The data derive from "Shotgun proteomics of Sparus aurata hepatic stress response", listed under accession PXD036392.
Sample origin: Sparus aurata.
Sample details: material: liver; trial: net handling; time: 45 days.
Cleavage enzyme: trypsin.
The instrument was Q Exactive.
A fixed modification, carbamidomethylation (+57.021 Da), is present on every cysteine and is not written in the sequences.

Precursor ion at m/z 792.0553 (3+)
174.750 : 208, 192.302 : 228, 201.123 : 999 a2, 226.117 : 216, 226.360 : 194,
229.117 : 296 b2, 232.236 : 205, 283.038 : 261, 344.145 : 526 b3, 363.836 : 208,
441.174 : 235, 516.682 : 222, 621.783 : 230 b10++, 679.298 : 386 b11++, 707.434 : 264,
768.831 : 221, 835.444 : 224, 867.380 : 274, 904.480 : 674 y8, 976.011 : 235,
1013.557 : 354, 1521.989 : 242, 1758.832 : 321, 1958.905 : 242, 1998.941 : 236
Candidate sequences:
1. DIDFLKEEDHDLPLSEVMTK: strong, 90%
Modifications: none; Elemental formula: C104H164N24O37S; Calculated mass: 2373.1410 Da; Cleavages seen: 5 of 19; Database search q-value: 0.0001; Organism: Sparus aurata; Observed mass: 2373.144 Da; Stretches of unproven order: D1-I2, F4-H10, P13-K20